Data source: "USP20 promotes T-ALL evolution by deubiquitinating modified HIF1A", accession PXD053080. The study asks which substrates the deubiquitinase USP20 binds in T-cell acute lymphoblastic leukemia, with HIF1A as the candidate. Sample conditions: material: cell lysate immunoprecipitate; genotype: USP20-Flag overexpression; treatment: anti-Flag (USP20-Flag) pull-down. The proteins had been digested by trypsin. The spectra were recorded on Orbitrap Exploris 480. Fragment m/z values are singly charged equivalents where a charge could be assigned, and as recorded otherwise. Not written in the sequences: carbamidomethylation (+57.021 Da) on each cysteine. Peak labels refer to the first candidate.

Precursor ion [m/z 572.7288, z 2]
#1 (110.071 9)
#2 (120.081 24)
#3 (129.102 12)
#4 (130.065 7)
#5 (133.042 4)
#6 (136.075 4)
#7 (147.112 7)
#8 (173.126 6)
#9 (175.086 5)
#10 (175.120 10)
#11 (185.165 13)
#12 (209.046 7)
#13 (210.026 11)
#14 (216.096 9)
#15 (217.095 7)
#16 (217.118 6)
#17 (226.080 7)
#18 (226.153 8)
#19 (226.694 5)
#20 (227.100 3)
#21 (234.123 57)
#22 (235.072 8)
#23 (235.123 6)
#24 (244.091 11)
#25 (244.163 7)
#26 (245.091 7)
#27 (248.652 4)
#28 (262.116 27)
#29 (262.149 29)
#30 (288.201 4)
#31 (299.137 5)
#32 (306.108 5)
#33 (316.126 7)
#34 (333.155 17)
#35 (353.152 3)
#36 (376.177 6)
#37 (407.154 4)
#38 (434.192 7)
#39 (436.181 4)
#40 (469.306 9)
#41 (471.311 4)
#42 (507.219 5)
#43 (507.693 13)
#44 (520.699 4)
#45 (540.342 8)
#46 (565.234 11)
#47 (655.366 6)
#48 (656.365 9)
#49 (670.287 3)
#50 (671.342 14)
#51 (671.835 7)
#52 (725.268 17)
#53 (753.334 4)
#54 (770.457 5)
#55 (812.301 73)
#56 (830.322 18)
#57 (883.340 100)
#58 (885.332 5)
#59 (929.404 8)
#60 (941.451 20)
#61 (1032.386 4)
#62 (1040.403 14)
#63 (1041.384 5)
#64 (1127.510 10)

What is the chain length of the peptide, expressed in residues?
The peptide is 10 residues long.

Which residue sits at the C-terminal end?
Arginine, written R.

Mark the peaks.
175.120 y1, 262.149 y2, 434.192 y4, 565.234 y5, 725.268 y6, 812.301 y7, 883.340 y8, 262.116 b2, 333.155 b3, 245.091 b2-NH3, 316.126 b3-NH3, 234.123 a2, 120.081 immonium F, 133.042 immonium C(cam)

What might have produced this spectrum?
1. NFASCMGDSR | confident

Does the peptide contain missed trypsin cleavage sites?
There are none.